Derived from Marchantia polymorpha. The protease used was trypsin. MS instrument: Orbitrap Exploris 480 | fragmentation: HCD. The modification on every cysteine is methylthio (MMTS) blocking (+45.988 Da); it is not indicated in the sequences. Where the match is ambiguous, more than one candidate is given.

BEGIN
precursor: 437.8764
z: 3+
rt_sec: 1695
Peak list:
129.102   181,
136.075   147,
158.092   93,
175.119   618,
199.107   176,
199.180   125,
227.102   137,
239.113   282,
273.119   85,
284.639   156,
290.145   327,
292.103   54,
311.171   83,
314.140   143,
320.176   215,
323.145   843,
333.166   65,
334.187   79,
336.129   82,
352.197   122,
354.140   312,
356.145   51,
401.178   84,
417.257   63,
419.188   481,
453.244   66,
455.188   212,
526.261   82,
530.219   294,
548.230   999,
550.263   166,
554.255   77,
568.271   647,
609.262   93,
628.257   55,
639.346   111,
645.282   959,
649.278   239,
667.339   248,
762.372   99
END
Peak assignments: 175.119 [y1 +R], 290.145 [y2 +D], 419.188 [y3 +E], 548.230 [y4 +E], 645.282 [y5 +P], 323.145 [y5^2+], 352.197 [b3 +LTH], 453.244 [b4 +T], 568.271 [b5 +D], 284.639 [b5^2+], 667.339 [b6 +V], 158.092 [y1-NH3], 273.119 [y2-NH3], 401.178 [y3-H2O], 530.219 [y4-H2O], 628.257 [y5-NH3], 314.140 [y5-H2O^2+], 334.187 [b3-H2O], 550.263 [b5-H2O], 639.346 [a6], 199.107 [int. PE-CO], 227.102 [int. PE], 239.113 [int. TH], 336.129 [int. HTD-H2O], 354.140 [int. HTD], 356.145 [int. PEE], 455.188 [int. THTD]
Possible identities: {"LTHTDVPEEDR": 0.99}
PTMs: none
Formula: C54H86N16O22
Cleavages seen: 8 of 10
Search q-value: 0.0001
Protein match: Activator of Hsp90 ATPase AHSA1-like N-terminal domain-containing protein (AXG93_4022s1090, A0A176VZB0)
Species: Marchantia polymorpha
Measured neutral mass: 1310.607 Da